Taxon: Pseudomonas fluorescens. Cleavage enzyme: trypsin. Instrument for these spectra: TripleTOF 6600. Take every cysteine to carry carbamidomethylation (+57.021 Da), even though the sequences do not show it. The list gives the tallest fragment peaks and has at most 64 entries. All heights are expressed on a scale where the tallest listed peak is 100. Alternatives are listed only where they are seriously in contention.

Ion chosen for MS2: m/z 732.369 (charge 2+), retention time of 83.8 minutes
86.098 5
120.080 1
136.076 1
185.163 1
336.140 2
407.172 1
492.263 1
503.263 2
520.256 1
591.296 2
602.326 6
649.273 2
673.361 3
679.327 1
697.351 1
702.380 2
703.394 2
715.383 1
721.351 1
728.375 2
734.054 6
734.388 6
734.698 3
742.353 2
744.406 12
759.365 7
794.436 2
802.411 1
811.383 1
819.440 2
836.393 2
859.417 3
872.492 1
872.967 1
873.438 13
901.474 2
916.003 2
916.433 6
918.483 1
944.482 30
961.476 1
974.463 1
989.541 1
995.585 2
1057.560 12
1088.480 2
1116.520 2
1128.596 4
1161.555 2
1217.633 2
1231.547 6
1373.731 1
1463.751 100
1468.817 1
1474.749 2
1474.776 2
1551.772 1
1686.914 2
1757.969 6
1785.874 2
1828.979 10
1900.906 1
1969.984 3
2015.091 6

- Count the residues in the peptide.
  Residues: 15.

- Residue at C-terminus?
  R, arginine.

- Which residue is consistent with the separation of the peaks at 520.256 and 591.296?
  Subtraction gives 71.040, which matches the residue mass of alanine (A) (71.037).

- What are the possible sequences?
  MGFALAEAAVEAGAR
Assignment confidence: 0.99

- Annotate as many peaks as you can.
  y10 = 944.48, y9 = 873.44, y11 = 1057.56, y8 = 744.41, y6 = 602.33, imm. L/I = 86.10, y12 = 1128.60, y7 = 673.36, b6 = 591.30, y5 = 503.26, b3 = 336.14, b12 = 1161.56, imm. F = 120.08, b10 = 961.48, b5 = 520.26, a5 = 492.26, b4 = 407.17

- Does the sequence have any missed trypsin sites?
  Zero missed sites.

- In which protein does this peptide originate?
  Coenzyme A biosynthesis bifunctional protein CoaBC (coaBC, A0A5E7A880), residues 228 to 242; the same sequence is also encoded elsewhere (other genes: 3).

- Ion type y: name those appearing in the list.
  y5, y6, y7, y8, y9, y10, y11 and y12.